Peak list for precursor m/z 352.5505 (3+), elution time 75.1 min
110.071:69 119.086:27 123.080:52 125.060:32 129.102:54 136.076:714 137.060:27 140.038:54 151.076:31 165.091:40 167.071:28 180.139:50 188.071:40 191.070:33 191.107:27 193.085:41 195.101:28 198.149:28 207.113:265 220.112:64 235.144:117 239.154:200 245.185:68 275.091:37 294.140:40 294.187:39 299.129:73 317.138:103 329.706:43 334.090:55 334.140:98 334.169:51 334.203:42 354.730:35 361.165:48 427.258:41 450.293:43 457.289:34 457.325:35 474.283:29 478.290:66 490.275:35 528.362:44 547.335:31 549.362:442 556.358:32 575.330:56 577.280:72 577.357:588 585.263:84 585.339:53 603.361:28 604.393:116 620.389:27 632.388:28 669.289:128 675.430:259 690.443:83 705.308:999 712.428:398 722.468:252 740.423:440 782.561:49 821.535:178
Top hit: AYVARLHLL
Estimated confidence: probable, 90%
Next best: none found
Calculated monoisotopic mass: 1054.6287 Da
Precursor error: +0.9 ppm
Cleavages seen: 3 of 8
Precursor neutral mass: 1054.630 Da
Stretches of unproven order: A1-Y2, A4-H7
Matched peaks:
- H immonium, 110.071
- Y immonium, 136.076
- a2, 207.113
- y2, 245.185
- int ARLH, 478.290
- int YVAR, 490.275
- y6, 722.468
- y7, 821.535

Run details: organism=Homo sapiens. Conditions of this sample: material: primary tumor tissue (colon); clinical group: colorectal adenocarcinoma; extract: HLA class I peptides (W6/32 immunoprecipitation). Digestion protocol: none (no protease). Instrument of acquisition: Orbitrap Ascend.